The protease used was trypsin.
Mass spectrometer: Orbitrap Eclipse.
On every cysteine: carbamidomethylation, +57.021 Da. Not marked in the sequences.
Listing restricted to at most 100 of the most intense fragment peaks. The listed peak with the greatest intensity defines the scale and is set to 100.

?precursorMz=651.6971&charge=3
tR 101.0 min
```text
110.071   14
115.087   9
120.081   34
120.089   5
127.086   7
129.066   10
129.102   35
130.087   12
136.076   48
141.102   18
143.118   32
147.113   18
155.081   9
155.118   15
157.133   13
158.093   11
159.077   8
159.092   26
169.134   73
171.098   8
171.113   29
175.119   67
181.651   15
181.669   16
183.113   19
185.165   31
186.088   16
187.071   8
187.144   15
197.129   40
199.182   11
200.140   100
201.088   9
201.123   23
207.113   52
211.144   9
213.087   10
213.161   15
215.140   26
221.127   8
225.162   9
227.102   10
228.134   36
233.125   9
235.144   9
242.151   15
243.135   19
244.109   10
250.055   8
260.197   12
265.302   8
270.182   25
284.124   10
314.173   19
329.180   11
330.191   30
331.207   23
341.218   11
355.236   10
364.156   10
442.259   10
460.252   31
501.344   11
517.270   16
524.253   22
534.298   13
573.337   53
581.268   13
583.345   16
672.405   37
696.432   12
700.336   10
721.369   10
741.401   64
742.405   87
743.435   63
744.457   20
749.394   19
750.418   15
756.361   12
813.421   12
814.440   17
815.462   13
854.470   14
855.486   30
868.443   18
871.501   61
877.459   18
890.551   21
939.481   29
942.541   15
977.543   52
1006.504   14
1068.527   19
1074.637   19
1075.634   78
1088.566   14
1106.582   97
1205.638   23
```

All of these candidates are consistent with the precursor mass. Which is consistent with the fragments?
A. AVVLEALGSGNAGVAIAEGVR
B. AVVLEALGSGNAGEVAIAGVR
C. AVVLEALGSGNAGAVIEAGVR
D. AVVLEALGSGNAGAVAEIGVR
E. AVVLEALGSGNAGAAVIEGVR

E (AVVLEALGSGNAGAAVIEGVR).

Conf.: 99%
Annotated peaks:
175.119 → y1
331.207 → y3
460.252 → y4
573.337 → y5
672.405 → y6
743.435 → y7
871.501 → y9
942.541 → y10
171.113 → b2
270.182 → b3
583.345 → b6
696.432 → b7
158.093 → y1-NH3
854.470 → y9-NH3
143.118 → a2
242.151 → int ALG
314.173 → int LEA
329.180 → int ALGS
355.236 → int AAVI